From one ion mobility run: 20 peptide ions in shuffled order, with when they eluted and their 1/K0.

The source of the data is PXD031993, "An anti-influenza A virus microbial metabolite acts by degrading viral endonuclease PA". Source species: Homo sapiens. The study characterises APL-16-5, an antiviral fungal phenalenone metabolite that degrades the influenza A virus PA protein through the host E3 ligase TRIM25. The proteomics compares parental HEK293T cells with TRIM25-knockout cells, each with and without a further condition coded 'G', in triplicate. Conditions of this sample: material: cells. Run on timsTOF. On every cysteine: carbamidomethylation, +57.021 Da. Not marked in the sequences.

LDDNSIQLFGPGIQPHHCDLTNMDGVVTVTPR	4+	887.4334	67.8	0.988
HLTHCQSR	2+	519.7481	0.3	0.859
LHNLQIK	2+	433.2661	17.7	0.812
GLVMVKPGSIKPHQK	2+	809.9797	17.6	1.083
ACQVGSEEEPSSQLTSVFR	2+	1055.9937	51.8	1.202
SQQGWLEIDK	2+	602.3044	42.4	0.907
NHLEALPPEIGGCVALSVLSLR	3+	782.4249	81.6	0.942
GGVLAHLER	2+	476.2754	20.9	0.854
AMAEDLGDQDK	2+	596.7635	14.8	0.911
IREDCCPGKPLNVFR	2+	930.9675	28.6	1.149
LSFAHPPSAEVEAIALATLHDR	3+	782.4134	73.4	1.041
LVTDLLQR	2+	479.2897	44.2	0.841
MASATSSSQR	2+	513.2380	6.5	0.837
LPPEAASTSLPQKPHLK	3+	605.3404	25.6	0.887
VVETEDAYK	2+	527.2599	11.2	0.862
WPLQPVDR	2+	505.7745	40.5	0.849
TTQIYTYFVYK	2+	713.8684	59.3	0.976
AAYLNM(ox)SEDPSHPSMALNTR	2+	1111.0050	33.9	1.234
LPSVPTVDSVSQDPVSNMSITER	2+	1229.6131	62.7	1.287
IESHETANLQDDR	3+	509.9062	9.5	0.783